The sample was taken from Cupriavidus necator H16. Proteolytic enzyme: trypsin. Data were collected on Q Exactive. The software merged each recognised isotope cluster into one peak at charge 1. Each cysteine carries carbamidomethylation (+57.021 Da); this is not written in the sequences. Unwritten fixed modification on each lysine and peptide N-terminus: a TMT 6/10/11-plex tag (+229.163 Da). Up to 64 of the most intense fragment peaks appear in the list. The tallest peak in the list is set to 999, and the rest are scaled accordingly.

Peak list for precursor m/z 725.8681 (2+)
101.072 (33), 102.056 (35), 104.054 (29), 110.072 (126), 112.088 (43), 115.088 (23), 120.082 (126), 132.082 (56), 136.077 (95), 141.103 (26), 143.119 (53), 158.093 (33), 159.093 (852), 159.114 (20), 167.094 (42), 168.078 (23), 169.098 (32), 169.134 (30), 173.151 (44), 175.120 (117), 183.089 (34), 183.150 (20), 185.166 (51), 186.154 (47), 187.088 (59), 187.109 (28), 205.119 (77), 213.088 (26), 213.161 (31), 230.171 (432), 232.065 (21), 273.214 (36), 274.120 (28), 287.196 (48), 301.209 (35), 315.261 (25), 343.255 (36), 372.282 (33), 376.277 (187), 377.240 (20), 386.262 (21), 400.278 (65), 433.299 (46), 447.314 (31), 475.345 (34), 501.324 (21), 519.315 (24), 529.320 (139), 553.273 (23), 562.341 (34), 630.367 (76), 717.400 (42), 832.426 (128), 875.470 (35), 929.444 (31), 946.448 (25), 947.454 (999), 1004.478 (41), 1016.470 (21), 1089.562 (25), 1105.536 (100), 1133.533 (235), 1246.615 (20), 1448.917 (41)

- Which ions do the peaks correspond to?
  205.12 y2 +VS | 287.20 b1 +G | 400.28 b2 +I | 529.32 b3 +E | 630.37 b4 +T | 717.40 b5 +S | 832.43 b6 +D | 947.45 b7 +D | 1133.53 b8 +W | 1246.62 b9 +I | 187.11 y2-H2O | 929.44 b7-H2O | 372.28 a2 | 501.32 a3 | 1105.54 a8 | 185.17 IV-CO internal | 213.16 IV internal | 102.06 immonium E | 159.09 immonium W | 230.17 cleaved tag

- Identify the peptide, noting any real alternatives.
  GIETSDDWIVS (confident)

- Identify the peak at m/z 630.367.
  Assignment for m/z 630.367: b4, i.e. the first 4 residues (GIET), charge 1+.

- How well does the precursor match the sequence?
  The error is +1.8 ppm relative to the theoretical m/z of 725.8668.

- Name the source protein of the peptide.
  Beta-ketoacyl-[acyl-carrier-protein] synthase III (fabH, Q0K8L9), residues 32 to 42.